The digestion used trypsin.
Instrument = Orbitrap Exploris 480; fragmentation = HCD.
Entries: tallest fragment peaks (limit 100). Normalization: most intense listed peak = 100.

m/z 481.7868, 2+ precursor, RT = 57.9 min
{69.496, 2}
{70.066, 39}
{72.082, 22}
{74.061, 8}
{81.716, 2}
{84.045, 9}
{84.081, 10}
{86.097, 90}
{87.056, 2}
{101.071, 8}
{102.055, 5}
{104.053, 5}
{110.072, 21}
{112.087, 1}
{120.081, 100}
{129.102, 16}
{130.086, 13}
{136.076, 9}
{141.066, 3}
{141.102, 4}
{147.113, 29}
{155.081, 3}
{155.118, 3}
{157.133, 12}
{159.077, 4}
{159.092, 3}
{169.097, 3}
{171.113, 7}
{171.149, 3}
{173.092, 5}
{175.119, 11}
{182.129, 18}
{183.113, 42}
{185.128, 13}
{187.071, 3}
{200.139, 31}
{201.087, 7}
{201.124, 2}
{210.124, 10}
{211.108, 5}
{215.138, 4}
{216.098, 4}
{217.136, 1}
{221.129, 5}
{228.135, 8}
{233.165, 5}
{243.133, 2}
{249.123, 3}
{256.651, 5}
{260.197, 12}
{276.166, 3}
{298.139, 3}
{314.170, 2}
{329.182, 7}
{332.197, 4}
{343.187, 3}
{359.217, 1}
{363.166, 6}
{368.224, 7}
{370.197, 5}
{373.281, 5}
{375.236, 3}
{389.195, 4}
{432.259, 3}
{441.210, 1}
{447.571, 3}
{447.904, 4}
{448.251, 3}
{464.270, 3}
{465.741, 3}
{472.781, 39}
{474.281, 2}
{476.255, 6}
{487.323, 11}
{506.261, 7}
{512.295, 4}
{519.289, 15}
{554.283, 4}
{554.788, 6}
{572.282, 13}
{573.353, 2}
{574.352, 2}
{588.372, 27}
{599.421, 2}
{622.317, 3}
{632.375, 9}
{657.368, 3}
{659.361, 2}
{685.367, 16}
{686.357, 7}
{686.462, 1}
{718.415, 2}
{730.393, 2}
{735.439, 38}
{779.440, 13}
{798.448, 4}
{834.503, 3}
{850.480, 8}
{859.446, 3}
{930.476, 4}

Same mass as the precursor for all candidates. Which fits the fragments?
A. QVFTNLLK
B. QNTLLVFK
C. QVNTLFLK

Which one? A, QVFTNLLK.

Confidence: 90%
Also possible: QVFTNLIK (prob. 5%)
Identified fragments (best match):
- 72.082: immonium V
- 74.061: immonium T
- 84.045: immonium Q-17
- 84.081: immonium K-17
- 86.097: immonium L/I
- 87.056: immonium N
- 101.071: a(1)
- 120.081: immonium F
- 129.102: y(1)-18
- 130.086: y(1)-17
- 147.113: y(1)
- 200.139: a(2)
- 210.124: b(2)-18
- 211.108: b(2)-17
- 216.098: internal-TN
- 221.129: internal-FT-28
- 228.135: b(2)
- 249.123: internal-FT
- 260.197: y(2)
- 329.182: internal-TNL
- 359.217: y(6)-18^2+
- 363.166: internal-FTN
- 368.224: y(6)^2+
- 373.281: y(3)
- 472.781: precursor-18^2+
- 476.255: b(4)
- 487.323: y(4)
- 572.282: b(5)-18
- 588.372: y(5)
- 685.367: b(6)-18
- 686.357: b(6)-17
- 718.415: y(6)-17
- 735.439: y(6)
- 798.448: b(7)-18
- 834.503: y(7)
Further peaks fit a co-eluting peptide: IAFLSVSAR/2 at m/z 482.29, with y(1) 175.119, b(2) 185.128, b(3) 332.197, y(4) 432.259, y(5) 519.289, y(6) 632.375, y(7) 779.440, y(8) 850.480